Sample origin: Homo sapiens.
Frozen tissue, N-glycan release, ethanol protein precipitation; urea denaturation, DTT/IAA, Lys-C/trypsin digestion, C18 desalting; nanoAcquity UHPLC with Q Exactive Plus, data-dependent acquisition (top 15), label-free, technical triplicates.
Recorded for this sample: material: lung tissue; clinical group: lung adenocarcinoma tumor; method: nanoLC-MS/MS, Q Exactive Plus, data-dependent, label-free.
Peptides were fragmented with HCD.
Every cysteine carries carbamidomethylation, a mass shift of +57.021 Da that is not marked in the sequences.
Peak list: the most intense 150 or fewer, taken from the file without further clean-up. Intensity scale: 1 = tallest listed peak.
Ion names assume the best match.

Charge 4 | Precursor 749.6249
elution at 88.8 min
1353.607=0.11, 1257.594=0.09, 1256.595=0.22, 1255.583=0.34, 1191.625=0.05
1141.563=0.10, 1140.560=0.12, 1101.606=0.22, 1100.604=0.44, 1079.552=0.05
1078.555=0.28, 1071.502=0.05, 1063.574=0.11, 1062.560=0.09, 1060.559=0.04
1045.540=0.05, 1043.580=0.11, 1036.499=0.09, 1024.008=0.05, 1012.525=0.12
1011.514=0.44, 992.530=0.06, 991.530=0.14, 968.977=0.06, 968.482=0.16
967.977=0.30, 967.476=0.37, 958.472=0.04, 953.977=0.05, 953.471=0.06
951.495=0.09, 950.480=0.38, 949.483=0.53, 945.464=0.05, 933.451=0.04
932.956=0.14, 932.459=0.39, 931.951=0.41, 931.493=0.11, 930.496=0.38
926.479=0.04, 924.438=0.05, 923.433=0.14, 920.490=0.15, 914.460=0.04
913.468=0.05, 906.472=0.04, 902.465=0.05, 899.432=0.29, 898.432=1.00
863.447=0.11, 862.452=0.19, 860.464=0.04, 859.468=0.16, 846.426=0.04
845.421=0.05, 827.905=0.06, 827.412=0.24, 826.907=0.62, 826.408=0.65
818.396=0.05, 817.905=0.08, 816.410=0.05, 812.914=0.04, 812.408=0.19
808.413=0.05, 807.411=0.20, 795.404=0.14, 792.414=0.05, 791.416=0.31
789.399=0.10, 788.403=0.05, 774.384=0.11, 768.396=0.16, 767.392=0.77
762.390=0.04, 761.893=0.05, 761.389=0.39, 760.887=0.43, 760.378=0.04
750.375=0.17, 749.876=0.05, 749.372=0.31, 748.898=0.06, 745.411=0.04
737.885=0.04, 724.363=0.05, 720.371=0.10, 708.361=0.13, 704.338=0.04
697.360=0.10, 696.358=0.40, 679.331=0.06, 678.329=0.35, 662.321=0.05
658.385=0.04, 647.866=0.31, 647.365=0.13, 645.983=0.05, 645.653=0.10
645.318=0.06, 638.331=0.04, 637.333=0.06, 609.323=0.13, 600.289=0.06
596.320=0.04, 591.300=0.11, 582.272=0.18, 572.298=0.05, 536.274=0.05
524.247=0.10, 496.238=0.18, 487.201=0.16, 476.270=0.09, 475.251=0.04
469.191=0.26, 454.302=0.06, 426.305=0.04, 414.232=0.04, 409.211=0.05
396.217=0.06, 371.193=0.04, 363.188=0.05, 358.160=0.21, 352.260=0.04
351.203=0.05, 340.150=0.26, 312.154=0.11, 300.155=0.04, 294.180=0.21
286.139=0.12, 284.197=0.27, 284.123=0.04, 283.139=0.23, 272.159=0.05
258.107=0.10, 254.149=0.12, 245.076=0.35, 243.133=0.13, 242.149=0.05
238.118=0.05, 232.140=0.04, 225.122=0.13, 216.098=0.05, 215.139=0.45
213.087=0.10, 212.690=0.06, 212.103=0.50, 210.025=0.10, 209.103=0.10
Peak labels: 898.432 y_25 3+, 949.483 y_10, 931.951 y_18 2+, 932.459 y_18 2+ M+1, 950.480 y_10 M+1, 967.476 y_19 2+, 678.329 y_7, 791.416 y_8, 967.977 y_19 2+ M+1, 1078.555 y_11, 862.452 y_9, 487.201 internal-EDIE, 968.482 y_19 2+ M+2, 923.433 y_18-NH3 2+, 932.956 y_18 2+ M+2, 254.149 internal-SAI-H2O, 591.300 y_6, 774.384 y_8-NH3, 645.653 y_19 3+ M+1, 476.270 y_5, 396.217 y_8 2+, 679.331 y_7 M+1, 645.318 y_19 3+, 968.977 y_19 2+ M+3, 1079.552 y_11 M+1, 1191.625 y_12, 818.396 y_16 2+, 792.414 y_8 M+1, 1024.008 b_17 2+, 845.421 b_14 2+, 272.159 internal-SAI, 645.983 y_19 3+ M+2, 596.320 y_12 2+, 475.251 y_10 2+, 933.451 y_18 2+ M+3, 958.472 y_19-H2O 2+
Call: (+42.01)-LFQCDEVKANLISEDIESAISDSKGGK (90%)
Mods: acetylation on the N-terminus
Molecular formula: C127H207N33O48S
Calculated mass: 2994.4492 Da
Bond coverage: 13 of 26
Neutral mass: 2994.470 Da
Stretches of unproven order: L1-F2, Q3-K8, N10-L11, I12-E14, S23-K27